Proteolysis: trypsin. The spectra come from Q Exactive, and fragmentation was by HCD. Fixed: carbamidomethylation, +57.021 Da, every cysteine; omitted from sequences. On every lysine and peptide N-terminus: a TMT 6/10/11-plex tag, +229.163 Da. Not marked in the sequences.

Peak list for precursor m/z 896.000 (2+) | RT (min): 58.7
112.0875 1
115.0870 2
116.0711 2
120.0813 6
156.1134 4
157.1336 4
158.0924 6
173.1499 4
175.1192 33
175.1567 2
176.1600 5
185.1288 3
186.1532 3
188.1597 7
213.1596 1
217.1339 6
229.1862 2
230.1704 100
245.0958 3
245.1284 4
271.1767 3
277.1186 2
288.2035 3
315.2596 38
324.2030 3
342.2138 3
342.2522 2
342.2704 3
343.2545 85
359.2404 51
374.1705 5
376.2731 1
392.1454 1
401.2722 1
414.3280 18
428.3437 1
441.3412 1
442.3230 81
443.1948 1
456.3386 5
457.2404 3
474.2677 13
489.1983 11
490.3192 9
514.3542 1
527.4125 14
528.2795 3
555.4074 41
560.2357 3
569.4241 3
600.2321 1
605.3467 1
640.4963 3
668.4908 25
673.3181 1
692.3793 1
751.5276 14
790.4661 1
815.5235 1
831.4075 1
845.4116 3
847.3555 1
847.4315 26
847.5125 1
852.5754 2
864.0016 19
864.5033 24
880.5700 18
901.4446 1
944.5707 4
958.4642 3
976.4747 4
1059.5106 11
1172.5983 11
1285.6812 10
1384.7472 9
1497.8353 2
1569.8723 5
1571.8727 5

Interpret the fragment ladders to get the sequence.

For precursor m/z 896.000 and charge 2+: neutral mass 1789.985 Da.

y series, C-terminal end first, starting from the mass of water plus a proton (19.018):
y1 175.1192: +156.1014 = R
y2 288.2035: +113.0843 = L/I
y3 359.2404: +71.0369 = A
y4 474.2677: +115.0273 = D
y 847.4315: +373.1638 = a gap of unknown composition
y 976.4747: +129.0432 = E
From the last y ion to the intact peptide (MH+): 814.52 = a gap of unknown composition

Series: b; read from: N-terminus; start: a proton (1.007):
b1 343.2545: +342.2472 = L/I with the terminal +229.16
b2 442.3230: +99.0685 = V
b3 555.4074: +113.0844 = L/I
b4 668.4908: +113.0834 = L/I
b5 815.5235: +147.0327 = M(+15.99)
b6 944.5707: +129.0472 = E

Combined: LVLLM[+15.9949]E[gap 373.1638]DALR. These steps give only the mass of each gap. L stands for leucine or isoleucine, which have the same mass.

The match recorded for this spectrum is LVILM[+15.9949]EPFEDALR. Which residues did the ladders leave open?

PFE accounts for the 373.1638 gap (calc. 373.164).
Calculated mass 1789.985 Da; observed 1789.985 Da.

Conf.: very high, 99%
Labelled peaks: 175.1192 y1 +R | 288.2035 y2 +L | 359.2404 y3 +A | 474.2677 y4 +D | 847.4315 y7 +PFE | 976.4747 y8 +E | 343.2545 b1 +L | 442.3230 b2 +V | 555.4074 b3 +I | 668.4908 b4 +L | 815.5235 b5 +M[+15.9949] | 944.5707 b6 +E | 158.0924 y1-NH3 | 271.1767 y2-NH3 | 342.2138 y3-NH3 | 457.2404 y4-NH3 | 958.4642 y8-H2O | 1059.5106 y9-CH4SO | 1172.5983 y10-CH4SO | 1285.6812 y11-CH4SO | 1384.7472 y12-CH4SO | 751.5276 b5-CH4SO | 880.5700 b6-CH4SO | 315.2596 a1 | 414.3280 a2 | 527.4125 a3 | 640.4963 a4 | 864.0016 p-CH4SO 2+ | 157.1336 internal AL-CO | 185.1288 internal AL | 213.1596 internal VI | 217.1339 internal PF-CO | 245.1284 internal PF | 277.1186 internal FE | 374.1705 internal EPF | 392.1454 internal FED | 489.1983 internal PFED | 560.2357 internal PFEDA | 673.3181 internal PFEDAL | 112.0875 immonium R-NH3 | 120.0813 immonium F | 230.1704 whole tag | 864.5033 p-CH4SO 2+ isotope